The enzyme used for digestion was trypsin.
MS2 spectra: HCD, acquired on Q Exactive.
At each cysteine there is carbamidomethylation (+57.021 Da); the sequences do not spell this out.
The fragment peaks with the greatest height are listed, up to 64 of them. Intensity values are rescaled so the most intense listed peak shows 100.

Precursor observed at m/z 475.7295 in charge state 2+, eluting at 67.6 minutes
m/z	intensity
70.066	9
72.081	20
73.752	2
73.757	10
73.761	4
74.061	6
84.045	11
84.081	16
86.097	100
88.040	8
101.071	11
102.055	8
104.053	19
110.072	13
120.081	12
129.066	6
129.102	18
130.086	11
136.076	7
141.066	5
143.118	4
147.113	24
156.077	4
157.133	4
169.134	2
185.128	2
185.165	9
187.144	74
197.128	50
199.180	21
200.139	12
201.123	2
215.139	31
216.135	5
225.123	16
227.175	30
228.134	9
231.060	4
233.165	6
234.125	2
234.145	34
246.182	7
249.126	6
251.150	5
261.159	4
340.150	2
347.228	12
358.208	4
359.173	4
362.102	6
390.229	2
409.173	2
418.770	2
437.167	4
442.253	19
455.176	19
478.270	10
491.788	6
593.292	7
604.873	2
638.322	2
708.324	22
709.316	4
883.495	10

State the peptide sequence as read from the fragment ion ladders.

The 2+ precursor ion, m/z 475.7295, has neutral mass 949.444 Da.

y series, reading in from the C-terminus, initial value water plus a proton (19.018):
y1 147.113: +128.095 = K
y2 234.145: +87.032 = S
y3 347.228: +113.083 = L/I
y4 478.270: +131.042 = M
y5 593.292: +115.022 = D
y6 708.324: +115.032 = D
Going from the last y ion to the whole peptide (MH+): 242.13 = a gap that may be E + L/I, or K + N (this step gives no order)

Together the steps give [242.13 Da]DDMLSK, with each open stretch written as its mass. L stands for leucine or isoleucine, which have the same mass.

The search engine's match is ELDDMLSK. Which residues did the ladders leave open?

Gap 242.13 -> EL (242.127)
Peptide mass: 949.443 Da (calculated).

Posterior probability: 99%
Annotated peaks: {"immonium L/I": 86.097, "y2": 234.145, "a2": 215.139, "y1": 147.113, "y6": 708.324, "immonium M": 104.053, "b4-H2O": 455.176, "y1-H2O": 129.102, "b2-H2O": 225.123, "immonium K-NH3": 84.081, "y3": 347.228, "immonium E-H2O": 84.045, "y1-NH3": 130.086, "y4": 478.270, "immonium D": 88.040, "a1": 102.055, "y5": 593.292, "internal-DDM": 362.102, "y2-H2O": 216.135, "internal-DD": 231.060, "b3-H2O": 340.150, "internal-LS": 201.123}